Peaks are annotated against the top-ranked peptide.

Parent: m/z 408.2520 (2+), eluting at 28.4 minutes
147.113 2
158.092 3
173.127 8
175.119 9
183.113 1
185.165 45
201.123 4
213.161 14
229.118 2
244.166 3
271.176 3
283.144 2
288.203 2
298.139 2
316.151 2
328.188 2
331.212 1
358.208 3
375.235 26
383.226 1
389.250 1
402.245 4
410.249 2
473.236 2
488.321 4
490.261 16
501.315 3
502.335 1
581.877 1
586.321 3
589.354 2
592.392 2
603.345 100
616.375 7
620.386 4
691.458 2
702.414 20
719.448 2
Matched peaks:
- y1-NH3, 158.092
- int SL-CO, 173.127
- y1, 175.119
- int SL-H2O, 183.113
- a2, 185.165
- int SL, 201.123
- b2, 213.161
- int LD, 229.118
- y2-NH3, 271.176
- y2, 288.203
- int LDS-H2O, 298.139
- int LDS, 316.151
- int VLD, 328.188
- y3-NH3, 358.208
- y3, 375.235
- y4-NH3, 473.236
- y4, 490.261
- y5-NH3, 586.321
- y5, 603.345
- y6, 702.414
Plausible peptides:
  LVLDSLR - good
Mods: none
Chemical formula: C36H66N10O11
Backbone bonds with an ion: 6 of 6
Order taken from the database: none
Further peaks fit a co-eluting peptide: RPVGPLVVAGVR, 3+, precursor 407.26. Ions: y4 402.245, b4 410.249, y5 501.315, b6 620.386

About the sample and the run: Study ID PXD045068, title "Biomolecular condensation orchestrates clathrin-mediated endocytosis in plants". Sample from Arabidopsis thaliana. Recorded for this sample: strain: PSB-D; material: cell suspension culture. Digested with trypsin. The data come from Q Exactive.